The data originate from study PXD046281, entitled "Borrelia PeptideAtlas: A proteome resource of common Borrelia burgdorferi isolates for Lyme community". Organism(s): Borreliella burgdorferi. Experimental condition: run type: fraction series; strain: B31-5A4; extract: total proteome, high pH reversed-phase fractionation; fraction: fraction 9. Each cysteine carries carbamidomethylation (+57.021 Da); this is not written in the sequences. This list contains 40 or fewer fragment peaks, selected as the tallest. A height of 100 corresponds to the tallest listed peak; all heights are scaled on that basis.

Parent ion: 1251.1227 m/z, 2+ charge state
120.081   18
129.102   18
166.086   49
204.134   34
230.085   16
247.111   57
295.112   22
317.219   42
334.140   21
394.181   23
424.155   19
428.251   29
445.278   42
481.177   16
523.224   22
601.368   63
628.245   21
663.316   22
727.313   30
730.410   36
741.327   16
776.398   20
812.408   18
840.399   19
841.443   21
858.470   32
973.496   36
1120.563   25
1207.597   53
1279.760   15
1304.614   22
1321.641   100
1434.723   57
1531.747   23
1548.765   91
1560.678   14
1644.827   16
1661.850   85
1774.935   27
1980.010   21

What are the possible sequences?
VM(ox)FEGFLLNINSFDQEGVQLGK
Estimated probability: 99%
Alternatives: none close

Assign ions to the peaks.
120.08: immonium F
129.10: y1-H2O
204.13: y2
247.11: b2
295.11: int. M(ox)F
317.22: y3
334.14: int. FEG
394.18: b3
424.16: int. M(ox)FE
428.25: y4-NH3
445.28: y4
481.18: int. M(ox)FEG
523.22: b4
601.37: y6
663.32: b6-CH4SO
727.31: b6
730.41: y7
776.40: b7-CH4SO
812.41: a7
840.40: b7
841.44: y8-NH3
858.47: y8
973.50: y9
1120.56: y10
1207.60: y11
1304.61: y12-NH3
1321.64: y12
1434.72: y13
1531.75: y14-NH3
1548.77: y14
1644.83: y15-NH3
1661.85: y15
1774.94: y16

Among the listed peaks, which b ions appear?
b2, b3, b4, b6 and b7.

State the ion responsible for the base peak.
m/z 1321.641 corresponds to y12, i.e. the last 12 residues (NSFDQEGVQLGK), charge 1+.